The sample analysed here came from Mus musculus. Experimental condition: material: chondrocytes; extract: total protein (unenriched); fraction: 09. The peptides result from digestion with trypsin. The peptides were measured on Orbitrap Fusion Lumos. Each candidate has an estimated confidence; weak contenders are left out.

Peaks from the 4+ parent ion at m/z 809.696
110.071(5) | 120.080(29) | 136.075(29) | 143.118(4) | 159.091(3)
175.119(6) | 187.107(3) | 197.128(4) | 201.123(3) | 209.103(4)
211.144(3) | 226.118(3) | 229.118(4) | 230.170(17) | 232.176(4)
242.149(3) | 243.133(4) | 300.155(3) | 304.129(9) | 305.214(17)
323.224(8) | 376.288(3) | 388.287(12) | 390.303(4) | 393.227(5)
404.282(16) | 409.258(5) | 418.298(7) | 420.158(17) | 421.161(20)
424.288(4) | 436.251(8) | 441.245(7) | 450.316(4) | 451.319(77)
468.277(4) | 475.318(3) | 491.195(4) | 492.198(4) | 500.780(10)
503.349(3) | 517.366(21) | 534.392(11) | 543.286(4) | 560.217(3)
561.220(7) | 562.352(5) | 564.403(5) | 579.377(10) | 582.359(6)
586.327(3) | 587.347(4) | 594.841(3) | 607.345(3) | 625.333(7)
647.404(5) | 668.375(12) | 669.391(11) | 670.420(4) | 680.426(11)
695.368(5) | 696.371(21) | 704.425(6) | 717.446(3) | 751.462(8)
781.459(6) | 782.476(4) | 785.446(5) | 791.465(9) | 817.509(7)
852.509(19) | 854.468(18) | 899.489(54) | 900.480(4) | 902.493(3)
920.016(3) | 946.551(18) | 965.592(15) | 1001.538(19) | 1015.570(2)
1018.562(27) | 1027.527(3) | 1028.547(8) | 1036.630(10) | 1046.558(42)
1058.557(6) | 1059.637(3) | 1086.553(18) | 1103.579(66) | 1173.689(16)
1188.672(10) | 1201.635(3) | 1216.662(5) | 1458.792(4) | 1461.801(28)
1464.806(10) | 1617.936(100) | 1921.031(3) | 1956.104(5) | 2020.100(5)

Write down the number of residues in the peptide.
Residues: 24.

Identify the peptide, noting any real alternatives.
[TMTpro]-VIH[Oxidation]DNFGIVEGLM[Oxidation]TTVHAITATQK[TMTpro], very likely

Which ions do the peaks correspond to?
110.071	Imm-H
120.080	Imm-F
201.123	int. TV
209.103	int. HA
229.118	int. VE
300.155	int. EGL
305.214	whole tag
376.288	a(1)
393.227	b(4)²⁺
404.282	b(1)
441.245	b(5)-H2O²⁺
451.319	y(1)
517.366	b(2)
543.286	b(7)-H2O²⁺
562.352	y(2)-NH3
579.377	y(2)
587.347	y(8)²⁺
670.420	b(3)
680.426	y(3)
751.462	y(4)
785.446	b(4)
852.509	y(5)
899.489	b(5)
965.592	y(6)
1018.562	a(6)
1028.547	b(6)-H2O
1036.630	y(7)
1046.558	b(6)
1086.553	b(7)-NH3
1103.579	b(7)
1173.689	y(8)
1188.672	a(8)
1216.662	b(8)
1921.031	y(15)
1956.104	y(16)-CH4SO
2020.100	y(16)

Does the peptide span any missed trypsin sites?
No missed cleavages.